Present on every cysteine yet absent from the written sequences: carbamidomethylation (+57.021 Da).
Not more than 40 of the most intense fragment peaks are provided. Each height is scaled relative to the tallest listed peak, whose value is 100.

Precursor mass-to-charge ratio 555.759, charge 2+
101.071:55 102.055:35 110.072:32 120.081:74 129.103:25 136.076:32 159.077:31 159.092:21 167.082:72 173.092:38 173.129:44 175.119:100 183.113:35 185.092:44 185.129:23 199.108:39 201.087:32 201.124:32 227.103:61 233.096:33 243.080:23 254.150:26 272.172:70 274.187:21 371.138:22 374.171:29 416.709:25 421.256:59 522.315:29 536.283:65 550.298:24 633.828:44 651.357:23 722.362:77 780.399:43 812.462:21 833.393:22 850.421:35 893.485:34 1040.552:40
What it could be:
1) EMQWDFVR 99%
Modifications: none | Matched intensity: 42% | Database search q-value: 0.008
Assignments: {"imm(Q)": 101.071, "a1": 102.055, "imm(F)": 120.081, "imm(W)": 159.092, "y1": 175.119, "a2": 233.096, "b2-H2O": 243.080, "y2": 274.187, "b3-H2O": 371.138, "y6-H2O++": 416.709, "y3": 421.256, "y4": 536.283, "y5": 722.362, "y6-NH3": 833.393, "y6": 850.421}

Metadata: Canvas samples extracted in GuHCl/TCEP/CAA/Tris at 80°C, LysC then trypsin digestion, C18 stage-tip cleanup; nanoLC C18 77 min gradient, DDA on Q Exactive HF (pilot top12, main top10) or Q Exactive HF-X. The sample: material: painting ground layer (canvas). Proteolysis was carried out with trypsin. These are HCD spectra acquired on Q Exactive HF.